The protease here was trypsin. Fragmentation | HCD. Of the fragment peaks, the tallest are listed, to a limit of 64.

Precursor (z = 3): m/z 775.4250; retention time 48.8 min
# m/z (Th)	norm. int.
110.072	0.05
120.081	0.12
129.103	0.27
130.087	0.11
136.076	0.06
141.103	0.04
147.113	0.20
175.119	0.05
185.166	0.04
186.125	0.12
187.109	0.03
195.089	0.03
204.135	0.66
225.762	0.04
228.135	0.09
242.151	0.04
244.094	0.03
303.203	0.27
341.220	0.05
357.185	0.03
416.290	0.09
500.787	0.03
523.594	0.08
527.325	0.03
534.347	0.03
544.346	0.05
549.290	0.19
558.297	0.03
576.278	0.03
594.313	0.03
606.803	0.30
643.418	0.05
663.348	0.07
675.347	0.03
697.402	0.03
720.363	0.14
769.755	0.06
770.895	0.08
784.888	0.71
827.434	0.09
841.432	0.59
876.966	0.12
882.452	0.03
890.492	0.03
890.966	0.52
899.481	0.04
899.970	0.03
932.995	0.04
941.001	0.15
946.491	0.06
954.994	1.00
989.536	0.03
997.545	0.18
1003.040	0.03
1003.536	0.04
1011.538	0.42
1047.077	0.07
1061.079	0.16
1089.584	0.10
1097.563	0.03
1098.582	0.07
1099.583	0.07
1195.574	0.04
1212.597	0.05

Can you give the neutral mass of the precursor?
Computed: 2323.253 Da. Method: (m/z − 1.00728) × 3.

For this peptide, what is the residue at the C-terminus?
Lysine, written K.

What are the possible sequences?
AREVLQREDDLNEIVQLVGK (prob. 0.99)

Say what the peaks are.
147.113 -> y1, 204.135 -> y2, 303.203 -> y3, 416.290 -> y4, 544.346 -> y5, 643.418 -> y6, 357.185 -> b3, 697.402 -> b6, 1097.563 -> b9, 549.290 -> b9^2+, 1212.597 -> b10, 606.803 -> b10^2+, 663.348 -> b11^2+, 720.363 -> b12^2+, 784.888 -> b13^2+, 841.432 -> b14^2+, 890.966 -> b15^2+, 954.994 -> b16^2+, 1011.538 -> b17^2+, 1061.079 -> b18^2+, 1089.584 -> b19^2+, 129.103 -> y1-18, 130.087 -> y1-17, 186.125 -> y2-18, 187.109 -> y2-17, 527.325 -> y5-17, 1195.574 -> b10-17, 882.452 -> b15-17^2+, 946.491 -> b16-17^2+, 769.755 -> precursor-17^3+, 228.135 -> int LN, 242.151 -> int LQ, 244.094 -> int NE, 341.220 -> int VLQ

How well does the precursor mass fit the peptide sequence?
m/z calculated: 775.4238. Resulting error: +1.5 ppm.

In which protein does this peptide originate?
V-type proton ATPase catalytic subunit A (LOC780589, A0A3B6SRR2), residues 537 to 556 (other genes whose proteins hold it: 3).

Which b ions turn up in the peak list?
b3, b6, b9, b10, b11, b12, b13, b14, b15, b16, b17, b18 and b19.